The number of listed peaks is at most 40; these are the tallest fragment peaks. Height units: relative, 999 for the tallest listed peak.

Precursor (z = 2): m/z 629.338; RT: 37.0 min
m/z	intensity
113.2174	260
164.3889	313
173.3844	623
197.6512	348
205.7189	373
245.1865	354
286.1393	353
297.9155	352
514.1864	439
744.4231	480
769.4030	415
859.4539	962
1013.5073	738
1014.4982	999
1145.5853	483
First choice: IGDIDDRVELL - 0.90
Calculated mass: 1256.6612 Da; Precursor neutral mass: 1256.661 Da; Order not shown by the fragments: I1-D3, D6-E9
Annotated peaks:
113.2174	260	?
164.3889	313	?
173.3844	623	?
197.6512	348	?
205.7189	373	?
245.1865	354	y2+
286.1393	353	b3+
297.9155	352	?
514.1864	439	?
744.4231	480	y6+
769.4030	415	?
859.4539	962	y7+
1013.5073	738	b9+
1014.4982	999	?
1145.5853	483	?

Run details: The sample under study is from Ferrimicrobium acidiphilum DSM 19497. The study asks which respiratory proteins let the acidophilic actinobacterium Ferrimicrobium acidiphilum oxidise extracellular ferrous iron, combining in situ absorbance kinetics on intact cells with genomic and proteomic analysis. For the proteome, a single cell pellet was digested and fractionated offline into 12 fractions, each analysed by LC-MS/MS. Sample details: strain: DSM 19497; material: cells. Protease for the digest: trypsin. Fragmentation by HCD; spectra measured on Orbitrap Fusion.